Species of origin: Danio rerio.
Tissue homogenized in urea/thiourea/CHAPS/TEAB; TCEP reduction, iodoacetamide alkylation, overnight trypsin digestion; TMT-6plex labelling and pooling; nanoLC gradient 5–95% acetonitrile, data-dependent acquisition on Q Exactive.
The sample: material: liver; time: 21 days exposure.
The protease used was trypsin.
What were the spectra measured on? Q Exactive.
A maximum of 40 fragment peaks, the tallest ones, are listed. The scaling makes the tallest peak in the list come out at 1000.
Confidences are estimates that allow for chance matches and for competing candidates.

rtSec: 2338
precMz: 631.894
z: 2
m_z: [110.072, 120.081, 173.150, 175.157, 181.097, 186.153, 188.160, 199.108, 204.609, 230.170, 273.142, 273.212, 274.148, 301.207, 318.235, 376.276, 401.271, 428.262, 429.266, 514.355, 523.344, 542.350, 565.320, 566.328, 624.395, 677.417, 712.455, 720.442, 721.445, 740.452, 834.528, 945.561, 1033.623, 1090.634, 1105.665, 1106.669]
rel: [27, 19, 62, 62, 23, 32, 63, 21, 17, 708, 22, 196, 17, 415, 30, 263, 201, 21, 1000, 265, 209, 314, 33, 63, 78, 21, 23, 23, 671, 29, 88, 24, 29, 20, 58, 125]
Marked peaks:
- y1 +K(tmt), 376.276
- y2 +F, 523.344
- y3 +T, 624.395
- y4 +P, 721.445
- y5 +L, 834.528
- b1 +(tmt)-A, 301.207
- b2 +Q, 429.266
- b3 +L, 542.350
- b5 +PT, 740.452
- y6-NH3, 945.561
- a1, 273.212
- a2, 401.271
- a3, 514.355
- a5, 712.455
- internal-PT-H2O, 181.097
- internal-PT, 199.108
- imm(F), 120.081
- cleaved tag, 230.170
Sequence: (tmt)-AQLPTFK(tmt)
Certainty: secure
Alternative assignments: -
Mods: a TMT 6/10/11-plex tag on the N-terminus and a TMT 6/10/11-plex tag on K7
Monoisotopic mass: 1261.7800 Da
Backbone bonds with an ion: 6 of 6
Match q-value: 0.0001
Source protein: Glutathione S-transferase rho (gstr, Q1L907)
Organism: Danio rerio
Measured neutral mass: 1261.773 Da